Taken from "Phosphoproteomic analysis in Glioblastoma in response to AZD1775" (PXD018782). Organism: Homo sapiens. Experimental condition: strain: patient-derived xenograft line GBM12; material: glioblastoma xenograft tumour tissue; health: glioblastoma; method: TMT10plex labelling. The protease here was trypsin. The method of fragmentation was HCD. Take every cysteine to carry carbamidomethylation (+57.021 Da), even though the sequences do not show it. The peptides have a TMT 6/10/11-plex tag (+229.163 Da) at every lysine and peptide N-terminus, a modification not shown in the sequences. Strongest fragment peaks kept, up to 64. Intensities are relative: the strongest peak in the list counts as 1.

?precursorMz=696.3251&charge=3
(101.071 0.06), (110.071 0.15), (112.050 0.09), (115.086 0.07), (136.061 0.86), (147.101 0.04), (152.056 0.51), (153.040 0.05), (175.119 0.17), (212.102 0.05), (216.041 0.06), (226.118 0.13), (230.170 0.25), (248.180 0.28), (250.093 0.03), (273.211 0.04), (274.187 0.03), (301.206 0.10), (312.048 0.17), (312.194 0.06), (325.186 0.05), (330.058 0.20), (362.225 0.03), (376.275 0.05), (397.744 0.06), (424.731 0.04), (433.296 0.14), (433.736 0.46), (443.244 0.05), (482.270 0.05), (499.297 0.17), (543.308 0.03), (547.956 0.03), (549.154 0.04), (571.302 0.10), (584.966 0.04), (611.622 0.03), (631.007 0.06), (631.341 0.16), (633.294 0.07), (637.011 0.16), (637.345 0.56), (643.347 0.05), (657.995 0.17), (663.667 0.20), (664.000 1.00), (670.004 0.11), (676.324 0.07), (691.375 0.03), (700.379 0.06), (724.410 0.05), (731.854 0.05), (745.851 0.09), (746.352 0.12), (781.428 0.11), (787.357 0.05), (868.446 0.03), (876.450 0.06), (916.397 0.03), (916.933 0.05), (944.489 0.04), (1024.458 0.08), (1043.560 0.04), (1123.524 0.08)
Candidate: APS(+79.97)RQDVY(+79.97)GPQPQVR (confident, 99%)
Mods: phosphorylation on S3 and phosphorylation on Y8 | Theoretical neutral mass: 2085.9601 Da | Mass error: -3.2 ppm | Explained intensity: 27% | Species: Homo sapiens | Measured neutral mass: 2085.953 Da | Residues the ladder does not order: P2-D6, P10-Q11, P12-Q13
Peak labels:
(101.071 0.06) "Imm-Q", (110.071 0.15) "?", (112.050 0.09) "?", (115.086 0.07) "?", (136.061 0.86) "?", (147.101 0.04) "?", (152.056 0.51) "?", (153.040 0.05) "?", (175.119 0.17) "y1", (212.102 0.05) "?", (216.041 0.06) "Imm-Y(ph)", (226.118 0.13) "?", (230.170 0.25) "whole tag", (248.180 0.28) "?", (250.093 0.03) "?", (273.211 0.04) "a1", (274.187 0.03) "y2", (301.206 0.10) "b1", (312.048 0.17) "?", (312.194 0.06) "b4-98^2+", (325.186 0.05) "internal PQV", (330.058 0.20) "?", (362.225 0.03) "?", (376.275 0.05) "?", (397.744 0.06) "?", (424.731 0.04) "?", (433.296 0.14) "?", (433.736 0.46) "b6-98^2+", (443.244 0.05) "?", (482.270 0.05) "y4-17", (499.297 0.17) "y4", (543.308 0.03) "?", (547.956 0.03) "?", (549.154 0.04) "?", (571.302 0.10) "?", (584.966 0.04) "?", (611.622 0.03) "?", (631.007 0.06) "?", (631.341 0.16) "?", (633.294 0.07) "b9-98^2+", (637.011 0.16) "?", (637.345 0.56) "?", (643.347 0.05) "?", (657.995 0.17) "?", (663.667 0.20) "p-98^3+", (664.000 1.00) "?", (670.004 0.11) "?", (676.324 0.07) "?", (691.375 0.03) "?", (700.379 0.06) "?", (724.410 0.05) "y6", (731.854 0.05) "?", (745.851 0.09) "b11-98^2+", (746.352 0.12) "b11-98^2+ iso1", (781.428 0.11) "y7", (787.357 0.05) "?", (868.446 0.03) "?", (876.450 0.06) "?", (916.397 0.03) "?", (916.933 0.05) "?", (944.489 0.04) "?", (1024.458 0.08) "y8", (1043.560 0.04) "?", (1123.524 0.08) "y9"